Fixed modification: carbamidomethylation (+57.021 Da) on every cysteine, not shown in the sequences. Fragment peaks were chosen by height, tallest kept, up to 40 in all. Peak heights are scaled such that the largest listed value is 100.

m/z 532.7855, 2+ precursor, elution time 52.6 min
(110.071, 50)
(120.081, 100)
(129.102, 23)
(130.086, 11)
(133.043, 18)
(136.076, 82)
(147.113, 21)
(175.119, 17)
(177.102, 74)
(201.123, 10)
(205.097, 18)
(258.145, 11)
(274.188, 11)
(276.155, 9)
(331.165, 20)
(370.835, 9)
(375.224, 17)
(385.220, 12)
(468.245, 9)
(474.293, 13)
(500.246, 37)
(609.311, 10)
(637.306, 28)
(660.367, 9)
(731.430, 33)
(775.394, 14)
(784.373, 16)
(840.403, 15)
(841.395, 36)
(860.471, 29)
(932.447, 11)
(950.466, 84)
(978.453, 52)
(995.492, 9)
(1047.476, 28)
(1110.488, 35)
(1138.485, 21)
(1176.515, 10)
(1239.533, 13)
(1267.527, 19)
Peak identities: 147.113 is y1 +K, 276.155 is y2 +E, 375.224 is y3 +V, 474.293 is y4 +V, 731.430 is y7 +GSI, 860.471 is y8 +E, 205.097 is b2 +GF, 129.102 is y1-H2O, 130.086 is y1-NH3, 258.145 is y2-H2O, 177.102 is a2, 120.081 is immonium F
Putative IDs:
* GFEGSIVVEK (very strong, 99%)
Molecular formula: C48H77N11O16
Precursor mass error: +1.4 ppm
Matched intensity: 34%
Bonds covered: 6 of 9
Neutral mass: 1063.556 Da

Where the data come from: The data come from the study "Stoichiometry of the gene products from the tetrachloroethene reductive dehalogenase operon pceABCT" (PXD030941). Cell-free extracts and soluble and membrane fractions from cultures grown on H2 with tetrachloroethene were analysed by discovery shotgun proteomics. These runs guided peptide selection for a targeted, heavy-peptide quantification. The sample was digested using trypsin. MS instrument: Orbitrap Exploris 480.